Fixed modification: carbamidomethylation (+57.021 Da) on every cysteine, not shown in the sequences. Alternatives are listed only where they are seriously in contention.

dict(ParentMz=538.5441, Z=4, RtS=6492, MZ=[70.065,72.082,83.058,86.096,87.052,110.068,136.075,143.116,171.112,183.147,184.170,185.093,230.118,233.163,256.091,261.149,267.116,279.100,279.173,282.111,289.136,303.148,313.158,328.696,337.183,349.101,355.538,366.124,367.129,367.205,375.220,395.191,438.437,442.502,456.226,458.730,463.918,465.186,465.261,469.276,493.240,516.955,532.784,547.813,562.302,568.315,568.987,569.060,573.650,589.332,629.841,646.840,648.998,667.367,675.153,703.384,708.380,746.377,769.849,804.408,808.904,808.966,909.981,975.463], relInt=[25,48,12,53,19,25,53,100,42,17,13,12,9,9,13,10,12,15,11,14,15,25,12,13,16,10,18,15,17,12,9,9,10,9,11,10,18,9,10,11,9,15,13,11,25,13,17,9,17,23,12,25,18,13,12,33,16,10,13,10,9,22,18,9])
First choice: AVYDSPILDLLFHGAQVHR (0.90)
Formula: C99H151N27O27
Monoisotopic mass: 2150.1273 Da
Mass error: +9.3 ppm
Bonds covered: 8 of 18
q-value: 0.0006
From protein: biotin synthase (L484_024696, W9RFB7)
Position in protein: 50-68
Interpreted peaks: 70.065 is immonium P | 72.082 is immonium V | 86.096 is immonium L/I | 110.068 is immonium H | 136.075 is immonium Y | 143.116 is a2 | 171.112 is b2 | 366.124 is int(YDS) | 532.784 is y9^2 | 568.315 is y15^3 | 589.332 is y10^2 | 646.840 is y11^2 | 667.367 is y6 | 703.384 is y12^2 | 746.377 is b7 | 804.408 is y7

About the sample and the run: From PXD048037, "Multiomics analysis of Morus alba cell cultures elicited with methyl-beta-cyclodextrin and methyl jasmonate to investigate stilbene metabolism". This sample is of Morus alba origin. Sample details: material: suspension culture cells; extract: total protein, phenol extraction, tryptic digest. Cleaved with trypsin. The mass spectrometer used was 6550 iFunnel Q-TOF LC/MS, with CID as the fragmentation method.